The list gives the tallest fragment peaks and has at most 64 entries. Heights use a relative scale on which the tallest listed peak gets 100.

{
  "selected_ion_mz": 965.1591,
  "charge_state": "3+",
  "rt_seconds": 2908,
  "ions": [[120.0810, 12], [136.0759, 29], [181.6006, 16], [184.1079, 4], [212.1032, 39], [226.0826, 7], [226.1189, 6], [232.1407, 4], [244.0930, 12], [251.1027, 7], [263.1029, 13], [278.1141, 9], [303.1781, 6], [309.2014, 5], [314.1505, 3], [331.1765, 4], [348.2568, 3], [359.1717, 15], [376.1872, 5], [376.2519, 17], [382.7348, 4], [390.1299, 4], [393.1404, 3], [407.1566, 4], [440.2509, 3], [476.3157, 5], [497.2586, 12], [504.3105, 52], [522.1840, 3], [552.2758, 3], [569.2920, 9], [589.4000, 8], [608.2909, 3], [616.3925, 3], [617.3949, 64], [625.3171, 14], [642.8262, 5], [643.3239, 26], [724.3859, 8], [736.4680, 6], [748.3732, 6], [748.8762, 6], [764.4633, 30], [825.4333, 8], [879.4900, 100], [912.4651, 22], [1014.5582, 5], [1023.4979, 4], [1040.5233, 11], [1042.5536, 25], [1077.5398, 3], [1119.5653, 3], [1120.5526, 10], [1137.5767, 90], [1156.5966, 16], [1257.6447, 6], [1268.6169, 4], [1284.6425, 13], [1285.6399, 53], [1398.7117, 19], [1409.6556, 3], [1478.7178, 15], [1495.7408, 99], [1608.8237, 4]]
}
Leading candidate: [TMTpro]-AQIFDYNEIPNFPQSTVQGHAGR
Probability correct: 0.99
Modified residues: a TMTpro tag on the N-terminus
Theoretical neutral mass: 2892.4479 Da
Matched intensity: 92%
Bonds covered: 19 of 22
Observed mass: 2892.455 Da
Specificity: one end was not made by the enzyme
Residues whose order the peaks leave open: P10-N11, G19-H20, G22-R23
Assigned peaks:
- 120.0810: imm(F)
- 136.0759: imm(Y)
- 184.1079: int(PN-CO)
- 212.1032: int(PN)
- 226.0826: int(NE-H2O)
- 226.1189: int(PQ)
- 232.1407: y2
- 244.0930: int(NE)
- 263.1029: int(FD)
- 278.1141: int(YN)
- 303.1781: y3
- 348.2568: a1
- 359.1717: int(PNF)
- 376.1872: int(IFD)
- 376.2519: b1
- 393.1404: int(DYN)
- 407.1566: int(YNE)
- 476.3157: a2
- 497.2586: y5
- 504.3105: b2
- 522.1840: int(DYNE)
- 569.2920: y11++
- 589.4000: a3
- 608.2909: y6-NH3
- 617.3949: b3
- 625.3171: y6
- 642.8262: y12++
- 724.3859: y7
- 736.4680: a4
- 748.3732: y14++
- 748.8762: y14++ isotope
- 764.4633: b4
- 825.4333: y8
- 879.4900: b5
- 912.4651: y9
- 1014.5582: a6
- 1023.4979: y10-NH3
- 1040.5233: y10
- 1042.5536: b6
- 1119.5653: y11-H2O
- 1120.5526: y11-NH3
- 1137.5767: y11
- 1156.5966: b7
- 1257.6447: a8
- 1268.6169: b8-NH3
- 1284.6425: y12
- 1285.6399: b8
- 1398.7117: b9
- 1478.7178: y14-NH3
- 1495.7408: y14
- 1608.8237: y15

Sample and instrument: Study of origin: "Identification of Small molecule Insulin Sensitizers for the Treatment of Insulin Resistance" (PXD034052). In terms of species, the sample is from Mus musculus. Conditions of this sample: multiplex: pooled TMTpro-16plex channels of mixed experimental conditions. Protein digestion was performed with trypsin. Mass spectrometer: Orbitrap Eclipse. Fragmentation method: HCD.